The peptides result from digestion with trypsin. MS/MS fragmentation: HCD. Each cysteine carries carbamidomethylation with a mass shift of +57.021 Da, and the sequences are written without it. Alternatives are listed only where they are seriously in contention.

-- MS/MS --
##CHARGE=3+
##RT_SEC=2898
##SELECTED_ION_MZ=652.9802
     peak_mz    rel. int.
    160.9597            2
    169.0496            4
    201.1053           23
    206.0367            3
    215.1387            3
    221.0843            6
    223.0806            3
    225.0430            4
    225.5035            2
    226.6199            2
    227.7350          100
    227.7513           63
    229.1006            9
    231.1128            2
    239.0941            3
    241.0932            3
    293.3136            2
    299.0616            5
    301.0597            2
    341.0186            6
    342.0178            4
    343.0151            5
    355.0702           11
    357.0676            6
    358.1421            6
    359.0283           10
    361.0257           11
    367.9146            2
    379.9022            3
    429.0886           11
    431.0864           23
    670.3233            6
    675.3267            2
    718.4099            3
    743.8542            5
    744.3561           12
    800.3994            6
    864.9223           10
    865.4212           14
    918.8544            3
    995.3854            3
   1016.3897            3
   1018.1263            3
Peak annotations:
201.1053 → a2
229.1006 → b2
358.1421 → b3
800.3994 → y13^2
864.9223 → y14^2
865.4212 → y14^2 M+1
Possible identities:
1. MPEMTENETPTKKQHR | 60%